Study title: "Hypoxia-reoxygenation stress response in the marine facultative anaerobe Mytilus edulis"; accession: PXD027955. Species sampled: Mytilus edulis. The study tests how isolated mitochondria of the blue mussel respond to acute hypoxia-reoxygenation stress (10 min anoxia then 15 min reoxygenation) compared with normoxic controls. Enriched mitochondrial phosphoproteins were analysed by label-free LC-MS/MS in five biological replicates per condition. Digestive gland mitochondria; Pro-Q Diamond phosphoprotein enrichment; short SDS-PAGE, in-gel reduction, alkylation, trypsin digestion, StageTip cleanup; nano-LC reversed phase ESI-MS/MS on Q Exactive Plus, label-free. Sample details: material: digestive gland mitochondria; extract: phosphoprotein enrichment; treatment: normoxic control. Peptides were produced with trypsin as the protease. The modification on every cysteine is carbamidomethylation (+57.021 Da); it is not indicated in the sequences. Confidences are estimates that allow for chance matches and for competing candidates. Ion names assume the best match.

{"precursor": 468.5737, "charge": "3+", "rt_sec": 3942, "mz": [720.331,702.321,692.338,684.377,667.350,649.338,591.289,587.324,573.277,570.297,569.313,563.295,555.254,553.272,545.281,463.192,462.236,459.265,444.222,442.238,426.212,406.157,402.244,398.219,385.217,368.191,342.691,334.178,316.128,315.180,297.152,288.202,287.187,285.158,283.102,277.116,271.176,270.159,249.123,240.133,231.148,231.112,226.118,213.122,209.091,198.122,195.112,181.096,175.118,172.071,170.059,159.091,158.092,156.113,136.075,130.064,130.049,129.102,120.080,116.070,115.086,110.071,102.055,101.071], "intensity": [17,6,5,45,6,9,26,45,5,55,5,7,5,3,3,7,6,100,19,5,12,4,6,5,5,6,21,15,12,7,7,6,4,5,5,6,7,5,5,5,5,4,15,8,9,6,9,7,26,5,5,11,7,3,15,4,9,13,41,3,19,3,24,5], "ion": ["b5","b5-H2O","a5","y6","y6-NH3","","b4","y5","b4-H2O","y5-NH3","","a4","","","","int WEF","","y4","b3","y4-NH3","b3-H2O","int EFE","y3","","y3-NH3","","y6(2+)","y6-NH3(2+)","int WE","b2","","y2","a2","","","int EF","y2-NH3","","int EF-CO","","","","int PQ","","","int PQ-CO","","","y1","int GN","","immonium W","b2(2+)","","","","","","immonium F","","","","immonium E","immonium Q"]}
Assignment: KWEFEPQGNIR (almost certain)
Elemental formula: C64H94N18O18
Monoisotopic mass: 1402.6993 Da
Cleavages seen: 9 of 10
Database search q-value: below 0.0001
Precursor neutral mass: 1402.699 Da
Residues the ladder does not order: K1-W2